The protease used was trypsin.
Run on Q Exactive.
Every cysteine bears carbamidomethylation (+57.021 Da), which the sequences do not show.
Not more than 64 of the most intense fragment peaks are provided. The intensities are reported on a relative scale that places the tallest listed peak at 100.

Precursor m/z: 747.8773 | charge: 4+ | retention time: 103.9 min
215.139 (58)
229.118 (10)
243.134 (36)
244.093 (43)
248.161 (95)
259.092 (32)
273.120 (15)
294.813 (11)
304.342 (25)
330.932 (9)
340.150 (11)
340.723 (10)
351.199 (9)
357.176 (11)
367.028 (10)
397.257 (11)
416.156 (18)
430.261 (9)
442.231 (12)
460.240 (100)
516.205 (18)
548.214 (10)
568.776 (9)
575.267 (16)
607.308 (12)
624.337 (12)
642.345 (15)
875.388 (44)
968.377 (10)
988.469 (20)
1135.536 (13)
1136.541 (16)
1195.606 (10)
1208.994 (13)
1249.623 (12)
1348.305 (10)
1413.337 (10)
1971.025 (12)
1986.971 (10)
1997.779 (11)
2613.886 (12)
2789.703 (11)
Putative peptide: TLENLALEEIDQSNAVLFIHYDPDTK, strong
Modified residues: none
Mass error: +1.2 ppm
Bond coverage: 8 of 25
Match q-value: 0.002
Measured neutral mass: 2987.480 Da
Peaks accounted for:
215.139 (58) <b2+>
229.118 (10) <internal ID>
243.134 (36) <internal LE>
244.093 (43) <internal EN>
248.161 (95) <y2+>
259.092 (32) <internal EE>
273.120 (15) <internal SNA>
294.813 (11) <n/a>
304.342 (25) <n/a>
330.932 (9) <n/a>
340.150 (11) <n/a>
340.723 (10) <n/a>
351.199 (9) <n/a>
357.176 (11) <internal LEN>
367.028 (10) <n/a>
397.257 (11) <n/a>
416.156 (18) <internal HYD>
430.261 (9) <n/a>
442.231 (12) <y4-H2O+>
460.240 (100) <y4+>
516.205 (18) <n/a>
548.214 (10) <n/a>
568.776 (9) <n/a>
575.267 (16) <y5+>
607.308 (12) <n/a>
624.337 (12) <b6-H2O+>
642.345 (15) <b6+>
875.388 (44) <y7+>
968.377 (10) <n/a>
988.469 (20) <y8+>
1135.536 (13) <y9+>
1136.541 (16) <y9+ isotope>
1195.606 (10) <n/a>
1208.994 (13) <n/a>
1249.623 (12) <n/a>
1348.305 (10) <n/a>
1413.337 (10) <n/a>
1971.025 (12) <n/a>
1986.971 (10) <n/a>
1997.779 (11) <n/a>
2613.886 (12) <n/a>
2789.703 (11) <n/a>